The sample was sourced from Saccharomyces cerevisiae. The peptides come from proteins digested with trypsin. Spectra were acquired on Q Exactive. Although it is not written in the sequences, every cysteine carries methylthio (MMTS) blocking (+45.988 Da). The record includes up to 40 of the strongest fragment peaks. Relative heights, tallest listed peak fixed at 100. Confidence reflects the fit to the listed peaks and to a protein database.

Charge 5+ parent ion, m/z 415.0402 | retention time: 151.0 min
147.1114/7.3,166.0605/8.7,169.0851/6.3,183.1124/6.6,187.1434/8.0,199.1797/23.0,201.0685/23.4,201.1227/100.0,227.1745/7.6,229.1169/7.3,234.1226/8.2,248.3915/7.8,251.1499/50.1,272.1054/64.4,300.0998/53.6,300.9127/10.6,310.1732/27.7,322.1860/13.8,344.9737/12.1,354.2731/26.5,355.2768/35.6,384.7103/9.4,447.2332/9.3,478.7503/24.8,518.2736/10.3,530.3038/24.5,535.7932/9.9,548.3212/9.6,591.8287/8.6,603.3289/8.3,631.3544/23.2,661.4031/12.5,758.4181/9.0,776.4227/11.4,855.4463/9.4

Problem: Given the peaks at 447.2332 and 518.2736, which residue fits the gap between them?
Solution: A residue mass of 71.0371, that of alanine (A), matches the observed gap of 71.0404.

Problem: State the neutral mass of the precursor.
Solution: 2070.165 Da = 5 × (m/z − 1.00728).

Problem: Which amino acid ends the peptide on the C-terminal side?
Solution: K = lysine.

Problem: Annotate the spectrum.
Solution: 147.1114 y1, 201.1227 a2, 229.1169 b2, 310.1732 y2, 322.1860 int. HLA, 384.7103 y6(2+), 447.2332 y3, 478.7503 y8(2+), 518.2736 y4, 591.8287 y10(2+), 631.3544 y5, 758.4181 b7-H2O, 776.4227 b7, 855.4463 y7

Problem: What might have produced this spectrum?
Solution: {"DLIHPSILLLTSHLAHYK": "confident, 99%"}

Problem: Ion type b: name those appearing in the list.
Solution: b2 and b7.

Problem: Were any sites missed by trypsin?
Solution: Count: 0.

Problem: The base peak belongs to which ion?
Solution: m/z 201.1227, ion a2, the first 2 residues (DL), charge 1+, minus CO.

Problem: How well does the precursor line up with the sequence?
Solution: +1.0 ppm, based on a calculated m/z of 415.0398.